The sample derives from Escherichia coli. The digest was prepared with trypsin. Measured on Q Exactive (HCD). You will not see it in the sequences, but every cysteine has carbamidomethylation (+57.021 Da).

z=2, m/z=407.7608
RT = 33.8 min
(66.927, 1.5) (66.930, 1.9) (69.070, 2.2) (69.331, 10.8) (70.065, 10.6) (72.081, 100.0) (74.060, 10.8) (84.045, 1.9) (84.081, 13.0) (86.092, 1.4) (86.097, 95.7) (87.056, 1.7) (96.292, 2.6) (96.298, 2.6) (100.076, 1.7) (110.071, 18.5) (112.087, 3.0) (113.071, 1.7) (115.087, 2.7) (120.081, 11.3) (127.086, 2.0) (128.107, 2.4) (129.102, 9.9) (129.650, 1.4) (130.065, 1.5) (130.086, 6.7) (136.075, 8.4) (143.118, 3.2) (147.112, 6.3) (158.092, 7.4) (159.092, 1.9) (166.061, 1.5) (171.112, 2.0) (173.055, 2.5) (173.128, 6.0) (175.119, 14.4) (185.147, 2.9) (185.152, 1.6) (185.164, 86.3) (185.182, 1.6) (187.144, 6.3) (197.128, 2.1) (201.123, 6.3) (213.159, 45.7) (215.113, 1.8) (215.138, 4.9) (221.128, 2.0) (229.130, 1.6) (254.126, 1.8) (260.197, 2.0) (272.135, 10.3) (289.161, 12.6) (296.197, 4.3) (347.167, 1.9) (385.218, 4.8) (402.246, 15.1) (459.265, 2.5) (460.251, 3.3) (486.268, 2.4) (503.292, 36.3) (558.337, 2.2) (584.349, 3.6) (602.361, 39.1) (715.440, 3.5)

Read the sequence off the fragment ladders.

For precursor m/z 407.7608 and charge 2+: neutral mass 813.507 Da.

y series, C-terminal residue first, counted from water plus a proton (19.018):
y1 175.119: +156.101 = R
y? 289.161: +114.042 = perhaps N, or G + G
y? 402.246: +113.085 = L/I
y? 503.292: +101.046 = T
y? 602.361: +99.069 = V
y? 715.440: +113.079 = L/I
Subtract the last y ion from the whole peptide (MH+): 99.07 = V

Reading, N- to C-terminus: VLVTL{114.042}R (unresolved stretches are given as masses). Mass does not tell L from I, so L stands for either.

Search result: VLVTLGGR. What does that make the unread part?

114.042 Da is GG, whose residues add up to 114.043.
The whole peptide comes to 813.507 Da, against 813.507 measured.

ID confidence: 99%
Identified fragments: {"Imm-V": 72.081, "Imm-T": 74.060, "Imm-L/I": 86.097, "Imm-R-NH3": 112.087, "internal-LG-CO": 143.118, "y1-NH3+": 158.092, "internal-LG": 171.112, "internal-VT-CO": 173.128, "y1+": 175.119, "a2+": 185.164, "internal-TL-CO": 187.144, "internal-TL-H2O": 197.128, "internal-VT": 201.123, "b2+": 213.159, "y2-NH3+": 215.113, "internal-TL": 215.138, "y3-NH3+": 272.135, "y3+": 289.161, "y4-NH3+": 385.218, "y4+": 402.246, "y5-NH3+": 486.268, "y5+": 503.292, "y6-H2O+": 584.349, "y6+": 602.361, "y7+": 715.440}